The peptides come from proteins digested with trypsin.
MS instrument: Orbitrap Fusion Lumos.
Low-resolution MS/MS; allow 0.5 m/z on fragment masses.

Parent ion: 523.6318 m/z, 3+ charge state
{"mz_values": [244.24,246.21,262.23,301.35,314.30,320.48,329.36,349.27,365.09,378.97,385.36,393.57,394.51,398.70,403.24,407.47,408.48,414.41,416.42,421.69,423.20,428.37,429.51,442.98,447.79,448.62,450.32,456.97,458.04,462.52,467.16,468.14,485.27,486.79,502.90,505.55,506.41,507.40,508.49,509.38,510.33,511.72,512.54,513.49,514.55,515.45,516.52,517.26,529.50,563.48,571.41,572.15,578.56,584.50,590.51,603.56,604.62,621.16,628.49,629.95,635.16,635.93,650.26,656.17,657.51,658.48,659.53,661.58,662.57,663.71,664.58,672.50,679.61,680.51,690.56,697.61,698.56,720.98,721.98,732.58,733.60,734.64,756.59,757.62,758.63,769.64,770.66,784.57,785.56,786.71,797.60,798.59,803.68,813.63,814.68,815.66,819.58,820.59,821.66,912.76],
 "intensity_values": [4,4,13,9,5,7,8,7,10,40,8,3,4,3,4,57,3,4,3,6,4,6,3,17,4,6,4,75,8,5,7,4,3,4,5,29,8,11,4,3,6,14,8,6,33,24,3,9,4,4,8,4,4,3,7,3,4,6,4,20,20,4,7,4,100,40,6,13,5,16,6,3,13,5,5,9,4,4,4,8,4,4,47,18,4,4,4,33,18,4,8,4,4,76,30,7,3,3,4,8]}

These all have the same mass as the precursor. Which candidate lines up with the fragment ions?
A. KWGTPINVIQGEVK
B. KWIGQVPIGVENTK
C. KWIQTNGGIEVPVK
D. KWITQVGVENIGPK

It's D: KWITQVGVENIGPK. Matched b and y fragment ions: 6 for A, 9 for B, 13 for C and 18 for D.

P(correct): 95%
Peak assignments:
* 244.24 = y2
* 301.35 = y3
* 378.97 = y7++ or b6++
* 407.47 = y8++ or b7++
* 414.41 = y4
* 428.37 = b3
* 456.97 = y9++ or b8++
* 529.50 = b4
* 635.16 = b11++
* 657.51 = y6 or b5
* 663.71 = b12++
* 756.59 = y7 or b6
* 813.63 = y8 or b7
* 912.76 = b8 or y9